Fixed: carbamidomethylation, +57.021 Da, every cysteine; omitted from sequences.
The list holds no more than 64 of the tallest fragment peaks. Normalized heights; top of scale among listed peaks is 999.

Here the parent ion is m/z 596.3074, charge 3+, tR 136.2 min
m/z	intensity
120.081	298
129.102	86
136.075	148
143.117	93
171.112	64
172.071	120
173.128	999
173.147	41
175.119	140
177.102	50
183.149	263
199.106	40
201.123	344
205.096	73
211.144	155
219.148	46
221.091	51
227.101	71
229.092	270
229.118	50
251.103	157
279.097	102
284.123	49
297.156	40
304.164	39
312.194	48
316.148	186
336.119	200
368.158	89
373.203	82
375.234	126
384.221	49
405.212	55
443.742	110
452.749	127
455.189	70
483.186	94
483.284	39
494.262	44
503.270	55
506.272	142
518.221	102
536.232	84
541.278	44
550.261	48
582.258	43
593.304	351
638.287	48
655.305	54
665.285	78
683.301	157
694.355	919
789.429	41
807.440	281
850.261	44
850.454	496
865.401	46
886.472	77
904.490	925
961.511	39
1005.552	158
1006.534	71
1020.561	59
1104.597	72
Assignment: SLDYGFVTPLTSMSIR
Chance of being right: 0.99
Other possibilities: n/a
Mods: none
Elemental formula: C80H127N19O25S
Theoretical neutral mass: 1785.8971 Da
Intensity explained: 85%
Protein: Inter-alpha-trypsin inhibitor heavy chain H1 (ITIH1, P19827)
Protein positions: 597-612
Observed mass: 1785.900 Da
Explained peaks: 120.081: imm(F), 136.075: imm(Y), 171.112: internal TP-CO, 173.128: a2, 175.119: y1, 177.102: internal GF-CO, 183.149: internal PL-CO, 199.106: internal TP, 201.123: b2, 205.096: internal GF, 211.144: internal PL, 221.091: internal YG, 229.118: internal LD, 251.103: internal DY-CO, 279.097: internal DY, 297.156: y5²⁺, 304.164: internal GFV, 312.194: internal TPL, 316.148: b3, 336.119: internal DYG, 368.158: internal YGF, 375.234: y3, 405.212: internal GFVT, 443.742: y8-H2O²⁺, 452.749: y8²⁺, 483.186: internal DYGF, 494.262: y9-H2O²⁺, 503.270: y9²⁺, 506.272: y4, 518.221: b5-H2O, 536.232: b5, 593.304: y5, 655.305: a6, 665.285: b6-H2O, 683.301: b6, 694.355: y6, 789.429: y7-H2O, 807.440: y7, 850.454: y15²⁺, 865.401: b8-H2O, 886.472: y8-H2O, 904.490: y8, 1005.552: y9, 1104.597: y10

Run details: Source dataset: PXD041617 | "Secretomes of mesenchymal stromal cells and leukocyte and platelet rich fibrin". This sample is of Homo sapiens origin. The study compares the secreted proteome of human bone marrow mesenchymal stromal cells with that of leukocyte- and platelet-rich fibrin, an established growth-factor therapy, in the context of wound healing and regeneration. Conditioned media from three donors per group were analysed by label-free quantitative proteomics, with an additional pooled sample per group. Sample details: material: L-PRF conditioned medium; extract: conditioned medium, 3 kDa ultrafiltration. Protease for the digest: trypsin. MS instrument: LTQ Orbitrap Elite | fragmentation: HCD.